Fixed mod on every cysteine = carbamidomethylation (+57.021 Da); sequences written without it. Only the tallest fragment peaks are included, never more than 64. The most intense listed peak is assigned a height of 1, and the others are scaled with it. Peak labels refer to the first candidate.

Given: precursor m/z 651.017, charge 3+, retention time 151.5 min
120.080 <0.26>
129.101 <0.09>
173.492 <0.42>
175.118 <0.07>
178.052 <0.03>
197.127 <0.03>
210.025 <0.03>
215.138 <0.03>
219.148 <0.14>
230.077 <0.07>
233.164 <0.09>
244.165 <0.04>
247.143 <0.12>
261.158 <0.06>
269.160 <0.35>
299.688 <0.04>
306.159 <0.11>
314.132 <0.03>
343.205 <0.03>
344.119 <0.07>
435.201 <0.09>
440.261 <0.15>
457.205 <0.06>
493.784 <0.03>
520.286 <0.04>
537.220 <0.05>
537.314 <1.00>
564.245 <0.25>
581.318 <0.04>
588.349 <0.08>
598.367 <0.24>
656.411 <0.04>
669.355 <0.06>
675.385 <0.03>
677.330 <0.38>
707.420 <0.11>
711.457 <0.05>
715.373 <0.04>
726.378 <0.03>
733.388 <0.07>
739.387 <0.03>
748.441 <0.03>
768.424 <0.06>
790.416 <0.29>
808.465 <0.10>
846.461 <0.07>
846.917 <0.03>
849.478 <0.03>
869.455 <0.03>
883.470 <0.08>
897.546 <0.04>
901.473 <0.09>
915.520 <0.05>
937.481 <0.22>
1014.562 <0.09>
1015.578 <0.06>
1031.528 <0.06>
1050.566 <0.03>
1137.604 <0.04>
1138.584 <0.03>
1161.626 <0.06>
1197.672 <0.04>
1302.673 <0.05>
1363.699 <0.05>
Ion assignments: y1 at 175.118, y2 at 306.159, y3 at 435.201, y4 at 564.245, y5 at 677.330, y6 at 790.416, y7 at 937.481, y8 at 1050.566, y9 at 1137.604, y11 at 1363.699, b2 at 247.143, b5 at 588.349, b6(2+) at 343.205, b8 at 901.473, b9 at 1014.562, b10 at 1161.626, b10(2+) at 581.318, b8-H2O at 883.470, a2 at 219.148, int(PES) at 314.132, imm(F) at 120.080
Best match: VFVKNPESLFLLEEMR
Probability correct: 99%
Mods: none
Formula: C90H143N21O25S
Explained intensity: 38%
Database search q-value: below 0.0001
Protein: Unconventional myosin-If (Myo1f, P70248)
Protein positions: 674-689
Taxon: Mus musculus
Neutral mass: 1950.029 Da
Order not shown by the fragments: V1-F2, V3-N5

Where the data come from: Derived from Mus musculus. Protease: trypsin. Instrument: Orbitrap Fusion Lumos; fragmentation: HCD.